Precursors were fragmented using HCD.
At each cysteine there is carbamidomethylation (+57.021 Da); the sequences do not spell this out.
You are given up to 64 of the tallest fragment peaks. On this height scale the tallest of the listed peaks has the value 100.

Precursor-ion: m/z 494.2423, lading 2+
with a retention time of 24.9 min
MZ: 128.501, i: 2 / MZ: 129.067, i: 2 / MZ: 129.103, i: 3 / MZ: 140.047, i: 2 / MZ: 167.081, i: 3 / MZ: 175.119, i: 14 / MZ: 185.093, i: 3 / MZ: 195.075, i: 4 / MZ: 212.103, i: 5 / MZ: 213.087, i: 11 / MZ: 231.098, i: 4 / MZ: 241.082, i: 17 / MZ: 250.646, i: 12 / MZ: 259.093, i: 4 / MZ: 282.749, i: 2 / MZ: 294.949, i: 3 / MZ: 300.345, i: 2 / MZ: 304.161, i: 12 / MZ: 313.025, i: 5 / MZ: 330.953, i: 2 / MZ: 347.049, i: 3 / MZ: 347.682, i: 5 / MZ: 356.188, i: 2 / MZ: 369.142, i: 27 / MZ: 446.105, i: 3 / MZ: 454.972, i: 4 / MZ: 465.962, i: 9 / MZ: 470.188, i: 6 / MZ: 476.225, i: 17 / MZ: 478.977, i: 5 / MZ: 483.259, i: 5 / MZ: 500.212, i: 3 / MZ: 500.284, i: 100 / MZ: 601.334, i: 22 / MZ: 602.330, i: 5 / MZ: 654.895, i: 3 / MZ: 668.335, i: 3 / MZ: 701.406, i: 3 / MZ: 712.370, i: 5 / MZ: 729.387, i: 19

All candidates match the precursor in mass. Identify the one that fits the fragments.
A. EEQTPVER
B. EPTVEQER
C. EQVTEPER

EEQTPVER, labeled A. Matching b and y ions: 7 for A, 2 for B and 2 for C.

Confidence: secure
Peak identities: y1 at 175.119; a2 at 231.098; b2-H2O at 241.082; y4(2+) at 250.646; b2 at 259.093; y2 at 304.161; y6-H2O(2+) at 356.188; b3-H2O at 369.142; b4-H2O at 470.188; y4-NH3 at 483.259; y4 at 500.284; y5 at 601.334; y6-NH3 at 712.370; y6 at 729.387